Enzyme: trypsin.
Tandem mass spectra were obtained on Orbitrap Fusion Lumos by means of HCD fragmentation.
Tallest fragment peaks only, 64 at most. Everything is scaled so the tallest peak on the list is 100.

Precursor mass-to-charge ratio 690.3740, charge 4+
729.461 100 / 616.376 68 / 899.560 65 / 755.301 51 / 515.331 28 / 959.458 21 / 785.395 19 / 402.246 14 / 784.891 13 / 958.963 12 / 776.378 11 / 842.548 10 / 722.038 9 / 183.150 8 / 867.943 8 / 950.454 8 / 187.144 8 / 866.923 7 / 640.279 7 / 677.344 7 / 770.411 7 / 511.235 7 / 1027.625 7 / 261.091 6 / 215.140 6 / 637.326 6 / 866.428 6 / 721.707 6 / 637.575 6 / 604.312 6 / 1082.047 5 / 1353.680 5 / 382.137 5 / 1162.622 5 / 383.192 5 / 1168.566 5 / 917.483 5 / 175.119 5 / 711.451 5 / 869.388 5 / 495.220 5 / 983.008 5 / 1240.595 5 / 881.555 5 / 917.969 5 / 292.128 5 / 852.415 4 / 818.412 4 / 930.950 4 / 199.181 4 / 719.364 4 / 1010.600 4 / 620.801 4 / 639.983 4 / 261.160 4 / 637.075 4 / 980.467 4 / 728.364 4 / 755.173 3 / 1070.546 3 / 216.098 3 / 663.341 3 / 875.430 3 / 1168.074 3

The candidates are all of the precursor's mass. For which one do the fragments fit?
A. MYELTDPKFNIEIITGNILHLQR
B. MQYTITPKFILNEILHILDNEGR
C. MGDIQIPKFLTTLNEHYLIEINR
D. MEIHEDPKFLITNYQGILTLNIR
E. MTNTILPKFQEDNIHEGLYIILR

Choice D, MEIHEDPKFLITNYQGILTLNIR. b and y ions matched: 1 for A, 1 for B, 2 for C, 20 for D and 1 for E.

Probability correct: 0.99
Peak assignments:
175.119: y1
187.144: IT-CO internal
215.140: IT internal
216.098: TN internal
261.091: b2
261.160: FL internal
292.128: YQ internal
382.137: HED internal
402.246: y3
495.220: IHED internal
511.235: b4
515.331: y4
616.376: y5
620.801: b10++
640.279: b5
677.344: b11++
711.451: y6-H2O
719.364: b12-NH3++
729.461: y6
755.301: b6
776.378: b13-NH3++
784.891: b13++
785.395: b13++ isotope
842.548: y7
866.428: b14++
866.923: b14++ isotope
881.555: y8-H2O
899.560: y8
950.454: b16-NH3++
958.963: b16++
959.458: b16++ isotope
980.467: b8
1010.600: y9-NH3
1027.625: y9
1240.595: b10
1353.680: b11